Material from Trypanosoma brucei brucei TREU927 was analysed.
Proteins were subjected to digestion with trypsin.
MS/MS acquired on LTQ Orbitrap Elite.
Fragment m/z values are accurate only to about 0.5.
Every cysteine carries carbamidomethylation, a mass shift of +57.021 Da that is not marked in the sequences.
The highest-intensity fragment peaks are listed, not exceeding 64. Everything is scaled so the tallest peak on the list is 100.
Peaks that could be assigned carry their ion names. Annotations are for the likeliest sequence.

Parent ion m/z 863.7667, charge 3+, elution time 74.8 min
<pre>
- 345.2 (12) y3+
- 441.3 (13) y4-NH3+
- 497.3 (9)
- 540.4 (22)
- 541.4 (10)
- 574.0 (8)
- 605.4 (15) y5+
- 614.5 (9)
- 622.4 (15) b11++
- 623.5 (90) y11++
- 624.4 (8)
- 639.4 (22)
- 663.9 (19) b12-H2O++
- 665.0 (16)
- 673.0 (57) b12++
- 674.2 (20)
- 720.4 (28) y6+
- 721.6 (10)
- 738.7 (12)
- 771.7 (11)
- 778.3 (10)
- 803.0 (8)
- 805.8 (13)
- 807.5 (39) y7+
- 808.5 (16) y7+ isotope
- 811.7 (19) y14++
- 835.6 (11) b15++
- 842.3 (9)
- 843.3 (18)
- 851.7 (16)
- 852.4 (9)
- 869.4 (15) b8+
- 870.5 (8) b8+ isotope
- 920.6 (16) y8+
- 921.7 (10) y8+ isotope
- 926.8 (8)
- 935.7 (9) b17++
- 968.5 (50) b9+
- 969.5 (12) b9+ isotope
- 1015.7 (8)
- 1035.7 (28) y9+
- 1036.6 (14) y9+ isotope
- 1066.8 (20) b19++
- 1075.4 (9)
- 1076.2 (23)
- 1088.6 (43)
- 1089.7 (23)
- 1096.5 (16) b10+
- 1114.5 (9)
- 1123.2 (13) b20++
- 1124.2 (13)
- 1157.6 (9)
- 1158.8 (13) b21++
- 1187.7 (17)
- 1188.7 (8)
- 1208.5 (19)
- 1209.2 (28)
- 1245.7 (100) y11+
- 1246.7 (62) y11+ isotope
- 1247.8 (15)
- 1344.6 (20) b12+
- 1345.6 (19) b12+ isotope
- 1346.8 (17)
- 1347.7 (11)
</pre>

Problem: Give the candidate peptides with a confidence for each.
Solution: SAHCEGQVVQFTPLDLSDFLAVR, probability 0.99

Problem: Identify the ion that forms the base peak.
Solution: The peak at m/z 1245.7 comes from y11+, that is, the last 11 residues (PLDLSDFLAVR), charge 1+.

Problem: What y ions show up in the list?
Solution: y3, y5, y6, y7, y8, y9, y11 and y14.